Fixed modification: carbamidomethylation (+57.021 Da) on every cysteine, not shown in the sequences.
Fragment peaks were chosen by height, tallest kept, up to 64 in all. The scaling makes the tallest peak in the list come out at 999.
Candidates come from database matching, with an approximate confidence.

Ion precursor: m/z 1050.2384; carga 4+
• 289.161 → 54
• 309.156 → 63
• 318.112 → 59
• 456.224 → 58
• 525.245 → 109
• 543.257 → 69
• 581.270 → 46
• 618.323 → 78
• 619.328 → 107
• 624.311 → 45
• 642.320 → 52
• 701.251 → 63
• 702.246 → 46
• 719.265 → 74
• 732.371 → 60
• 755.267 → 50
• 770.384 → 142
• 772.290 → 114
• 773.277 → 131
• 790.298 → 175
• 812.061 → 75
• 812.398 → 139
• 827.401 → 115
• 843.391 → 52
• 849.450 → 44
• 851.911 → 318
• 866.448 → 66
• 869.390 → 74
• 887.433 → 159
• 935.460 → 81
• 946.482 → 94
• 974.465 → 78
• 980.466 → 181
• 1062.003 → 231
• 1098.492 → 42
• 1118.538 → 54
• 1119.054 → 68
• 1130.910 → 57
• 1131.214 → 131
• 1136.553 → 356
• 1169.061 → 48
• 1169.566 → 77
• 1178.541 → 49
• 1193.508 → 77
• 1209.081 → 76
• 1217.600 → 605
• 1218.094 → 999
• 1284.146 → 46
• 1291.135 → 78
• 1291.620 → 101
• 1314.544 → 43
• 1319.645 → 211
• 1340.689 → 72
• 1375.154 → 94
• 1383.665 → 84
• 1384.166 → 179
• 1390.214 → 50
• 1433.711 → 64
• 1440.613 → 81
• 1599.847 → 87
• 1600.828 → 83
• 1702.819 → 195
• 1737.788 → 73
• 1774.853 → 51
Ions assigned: y3 = 289.161, y5 = 581.270, y8 = 935.460, y9^2 = 525.245, y10 = 1178.541, y15 = 1702.819, y15^2 = 851.911, y16^2 = 887.433, y17^2 = 980.466, y18^2 = 1062.003, y19^2 = 1118.538, y20^2 = 1169.061, y21^2 = 1217.600, y21^3 = 812.061, y22^2 = 1291.135, y23^2 = 1319.645, y24^2 = 1383.665, y30^3 = 1136.553, b3 = 318.112, b7 = 719.265, b8 = 790.298, y15-NH3^2 = 843.391, y21-NH3^2 = 1209.081, y24-NH3^2 = 1375.154, b7-H2O = 701.251, b7-NH3 = 702.246, b8-H2O = 772.290, b8-NH3 = 773.277, b13-H2O = 1314.544, int(PPN) = 309.156, int(PPNF) = 456.224, int(PPNFS) = 543.257, int(PPNFSV) = 642.320, int(PTIYWA) = 732.371, y21^3+i = 812.398, y20^2+i = 1169.566, y21^2+i = 1218.094, y24^2+i = 1384.166
Possible peptides:
#1 MDATANDAPPNFSVQGFPTIYWAPANNKENPEKYEGGR picked at isotope +1	60%
#2 MDATANDAPPNFSVQ(+0.98)GFPTIYWAPANNKENPEKYEGGR	25%
The 1 Da shift has two readings: isotope or deamidation.
Protein: Protein disulfide-isomerase (NEMVEDRAFT_v1g218982, A7SXD7)
Observed mass: 4196.924 Da (M+1 peak)

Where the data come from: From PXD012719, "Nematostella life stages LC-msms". Sample source (organism): Nematostella vectensis. Proteins were cut into peptides with trypsin. Acquisition: HCD on Q Exactive.